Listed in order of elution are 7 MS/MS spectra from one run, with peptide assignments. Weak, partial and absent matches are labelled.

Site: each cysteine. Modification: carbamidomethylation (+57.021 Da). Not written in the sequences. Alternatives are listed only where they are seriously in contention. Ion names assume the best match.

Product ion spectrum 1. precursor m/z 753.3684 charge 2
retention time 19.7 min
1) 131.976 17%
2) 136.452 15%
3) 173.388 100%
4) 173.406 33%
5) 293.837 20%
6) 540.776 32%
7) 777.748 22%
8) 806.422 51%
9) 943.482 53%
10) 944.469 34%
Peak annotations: 540.776 -> y10^2+, 806.422 -> y8, 943.482 -> y9
Putative peptide: VYYHHSGYPGGLR
ID confidence: very likely
Close rivals: none in contention
Mods: none; Theoretical neutral mass: 1504.7211 Da; Error: +0.7 ppm; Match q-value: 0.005; Protein match: Large ribosomal subunit protein uL13 (rplM, A0A0D8FX70); Taxon: Ferrimicrobium acidiphilum; Measured neutral mass: 1504.722 Da

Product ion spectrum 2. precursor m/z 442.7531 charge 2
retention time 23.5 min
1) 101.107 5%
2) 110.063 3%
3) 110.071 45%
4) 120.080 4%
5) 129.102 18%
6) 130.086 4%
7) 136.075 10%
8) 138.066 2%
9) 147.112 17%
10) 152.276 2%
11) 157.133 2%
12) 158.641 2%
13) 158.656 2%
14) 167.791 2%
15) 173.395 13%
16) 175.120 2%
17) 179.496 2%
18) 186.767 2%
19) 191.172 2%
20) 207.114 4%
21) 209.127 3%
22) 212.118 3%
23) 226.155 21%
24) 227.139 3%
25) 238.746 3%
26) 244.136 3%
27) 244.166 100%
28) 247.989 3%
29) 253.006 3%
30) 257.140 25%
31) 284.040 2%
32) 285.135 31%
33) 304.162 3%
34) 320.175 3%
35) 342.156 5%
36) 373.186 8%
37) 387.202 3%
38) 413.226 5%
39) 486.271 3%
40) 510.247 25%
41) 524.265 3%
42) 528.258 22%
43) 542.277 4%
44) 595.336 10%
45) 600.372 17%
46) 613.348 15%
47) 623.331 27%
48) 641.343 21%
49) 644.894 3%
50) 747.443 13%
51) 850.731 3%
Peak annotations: 101.107 -> immonium K, 110.071 -> immonium H, 120.080 -> immonium F, 129.102 -> y1-H2O, 130.086 -> y1-NH3, 147.112 -> y1, 226.155 -> y2-H2O, 227.139 -> y2-NH3, 244.166 -> y2, 257.140 -> a2, 285.135 -> b2, 342.156 -> b3, 510.247 -> b5-H2O, 528.258 -> b5, 600.372 -> y6, 613.348 -> a6, 623.331 -> b6-H2O, 641.343 -> b6, 747.443 -> y7
Putative peptide: HFGVSIPK
ID confidence: near certain
Close rivals: none in contention
Mods: none; Theoretical neutral mass: 883.4916 Da; Error: +0.1 ppm; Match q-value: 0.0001; Protein match: UvrABC system protein C (uvrC, A0A0D8FUS6); Taxon: Ferrimicrobium acidiphilum; Measured neutral mass: 883.492 Da

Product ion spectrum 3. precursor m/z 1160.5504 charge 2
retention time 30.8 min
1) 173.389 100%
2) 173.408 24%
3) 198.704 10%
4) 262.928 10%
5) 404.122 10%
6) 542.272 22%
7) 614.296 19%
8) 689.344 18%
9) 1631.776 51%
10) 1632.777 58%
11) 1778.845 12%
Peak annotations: 542.272 -> b5, 689.344 -> b6, 1631.776 -> y15, 1632.777 -> y15 isotope, 1778.845 -> y16
Putative peptide: YGLHAFPEAEVITYDGTHGSR
ID confidence: toss-up
Close rivals: none in contention
Measured neutral mass: 2319.086 Da

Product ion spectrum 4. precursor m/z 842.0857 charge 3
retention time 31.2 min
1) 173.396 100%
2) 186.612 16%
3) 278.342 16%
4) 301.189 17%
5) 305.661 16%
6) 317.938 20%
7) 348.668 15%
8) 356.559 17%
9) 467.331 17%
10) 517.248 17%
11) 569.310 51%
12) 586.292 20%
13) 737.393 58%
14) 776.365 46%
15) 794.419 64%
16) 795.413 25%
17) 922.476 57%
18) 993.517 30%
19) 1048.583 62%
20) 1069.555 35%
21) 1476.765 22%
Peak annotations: 301.189 -> y3, 569.310 -> y6, 737.393 -> y8, 794.419 -> y9, 922.476 -> y11, 993.517 -> y12
Putative peptide: TTNGTNWSPVLATSTAGAGPAPGNPGK
ID confidence: toss-up
Close rivals: none in contention
Measured neutral mass: 2523.235 Da

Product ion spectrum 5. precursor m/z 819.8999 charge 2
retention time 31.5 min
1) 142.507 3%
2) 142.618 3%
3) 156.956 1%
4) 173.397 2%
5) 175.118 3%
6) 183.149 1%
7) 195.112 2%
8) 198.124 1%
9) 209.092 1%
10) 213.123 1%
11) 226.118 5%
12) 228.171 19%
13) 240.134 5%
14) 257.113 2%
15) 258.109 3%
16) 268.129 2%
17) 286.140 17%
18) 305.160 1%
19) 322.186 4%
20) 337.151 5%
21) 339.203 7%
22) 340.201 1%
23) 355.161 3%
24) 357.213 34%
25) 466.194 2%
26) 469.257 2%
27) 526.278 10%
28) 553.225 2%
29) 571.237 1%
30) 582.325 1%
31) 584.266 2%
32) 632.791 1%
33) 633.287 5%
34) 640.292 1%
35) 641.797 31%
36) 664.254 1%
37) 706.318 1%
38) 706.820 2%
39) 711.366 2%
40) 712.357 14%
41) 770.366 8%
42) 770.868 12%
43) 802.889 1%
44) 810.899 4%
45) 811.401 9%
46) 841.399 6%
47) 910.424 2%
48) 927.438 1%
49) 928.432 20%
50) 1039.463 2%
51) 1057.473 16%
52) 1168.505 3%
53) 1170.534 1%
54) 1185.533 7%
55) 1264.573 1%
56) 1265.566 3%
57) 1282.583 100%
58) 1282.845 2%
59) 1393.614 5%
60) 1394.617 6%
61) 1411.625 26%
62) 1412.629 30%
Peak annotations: 175.118 -> y1, 198.124 -> int(PQ-CO), 226.118 -> int(PQ), 228.171 -> b2, 258.109 -> int(QE), 305.160 -> y2-NH3, 322.186 -> y2, 337.151 -> int(EPQ-H2O), 339.203 -> b3-H2O, 355.161 -> int(EPQ), 357.213 -> b3, 469.257 -> y3, 526.278 -> y4, 571.237 -> int(PQESE), 582.325 -> b5, 584.266 -> y9-H2O^2+, 632.791 -> y10-H2O^2+, 633.287 -> y10-NH3^2+, 641.797 -> y10^2+, 706.318 -> y11^2+, 706.820 -> y11^2+ isotope, 711.366 -> b6, 712.357 -> y5, 770.366 -> y12^2+, 770.868 -> y12^2+ isotope, 810.899 -> parent-H2O^2+, 841.399 -> y6, 910.424 -> b8-NH3, 927.438 -> b8, 928.432 -> y7, 1039.463 -> y8-H2O, 1057.473 -> y8, 1168.505 -> y9-NH3, 1170.534 -> b10, 1185.533 -> y9, 1264.573 -> y10-H2O, 1265.566 -> y10-NH3, 1282.583 -> y10, 1393.614 -> y11-H2O, 1394.617 -> y11-H2O isotope, 1411.625 -> y11, 1412.629 -> y11 isotope
Putative peptide: VKEPQESEWGFFR
ID confidence: near certain
Close rivals: none in contention
Mods: none; Theoretical neutral mass: 1637.7838 Da; Error: +0.9 ppm; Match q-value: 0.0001; Protein match: Alanine dehydrogenase 1 (ald, A0A0D8FYF4); Taxon: Ferrimicrobium acidiphilum; Measured neutral mass: 1637.785 Da

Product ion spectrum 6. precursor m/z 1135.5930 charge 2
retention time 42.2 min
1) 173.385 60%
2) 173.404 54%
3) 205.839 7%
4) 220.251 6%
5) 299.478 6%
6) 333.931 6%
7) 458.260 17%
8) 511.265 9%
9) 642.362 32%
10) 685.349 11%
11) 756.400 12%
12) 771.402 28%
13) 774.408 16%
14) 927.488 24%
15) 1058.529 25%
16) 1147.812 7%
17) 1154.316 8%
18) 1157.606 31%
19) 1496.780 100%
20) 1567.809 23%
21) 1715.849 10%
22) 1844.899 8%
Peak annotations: 642.362 -> y5, 685.349 -> b6-H2O, 756.400 -> b7-H2O, 771.402 -> y6, 774.408 -> b7, 927.488 -> y8, 1058.529 -> y9, 1157.606 -> y10, 1496.780 -> y13, 1567.809 -> y14
Putative peptide: VTILEM[+15.9949]APEIVMGVEPEIQR
ID confidence: very likely
Close rivals: none in contention
Mods: oxidation on M6; Theoretical neutral mass: 2269.1698 Da; Error: +0.7 ppm; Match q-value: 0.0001; Protein match: Dihydrolipoyl dehydrogenase (pdhD1, A0A0D8FUU0); Taxon: Ferrimicrobium acidiphilum; Measured neutral mass: 2269.171 Da

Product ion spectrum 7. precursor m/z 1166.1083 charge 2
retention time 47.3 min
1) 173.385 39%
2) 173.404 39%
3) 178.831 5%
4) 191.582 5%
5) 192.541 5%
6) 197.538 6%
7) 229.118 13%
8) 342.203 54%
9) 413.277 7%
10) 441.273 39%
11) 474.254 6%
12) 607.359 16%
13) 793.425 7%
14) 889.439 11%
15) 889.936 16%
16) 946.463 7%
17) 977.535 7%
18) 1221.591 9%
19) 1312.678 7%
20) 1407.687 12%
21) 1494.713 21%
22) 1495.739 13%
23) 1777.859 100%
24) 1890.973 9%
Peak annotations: 229.118 -> b2, 342.203 -> b3, 413.277 -> a4, 441.273 -> b4, 607.359 -> y5, 793.425 -> y7, 889.439 -> y17^2+, 889.936 -> y17^2+ isotope, 977.535 -> y9, 1221.591 -> y11, 1407.687 -> y13, 1494.713 -> y14, 1777.859 -> y17, 1890.973 -> y18
Putative peptide: DLLVIPSVSGEEDAIADYVVAR
ID confidence: very likely
Close rivals: none in contention
Mods: none; Theoretical neutral mass: 2330.2006 Da; Error: +0.6 ppm; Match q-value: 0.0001; Protein match: Succinyl-diaminopimelate desuccinylase (dapE1, A0A0D8FVS3); Taxon: Ferrimicrobium acidiphilum; Measured neutral mass: 2330.202 Da

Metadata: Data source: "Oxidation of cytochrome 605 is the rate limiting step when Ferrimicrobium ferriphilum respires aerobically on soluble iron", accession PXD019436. Sample organism: Ferrimicrobium acidiphilum DSM 19497. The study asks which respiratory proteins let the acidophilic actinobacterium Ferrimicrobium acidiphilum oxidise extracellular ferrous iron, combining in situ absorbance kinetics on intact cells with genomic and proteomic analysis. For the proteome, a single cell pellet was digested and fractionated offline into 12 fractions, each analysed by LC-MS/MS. Recorded for this sample: run type: fraction series; strain: DSM 19497; material: cells; fraction: basic reverse phase fraction 10. Digestion of the proteins employed trypsin. The measurements used Orbitrap Fusion as the mass spectrometer and HCD for fragmentation.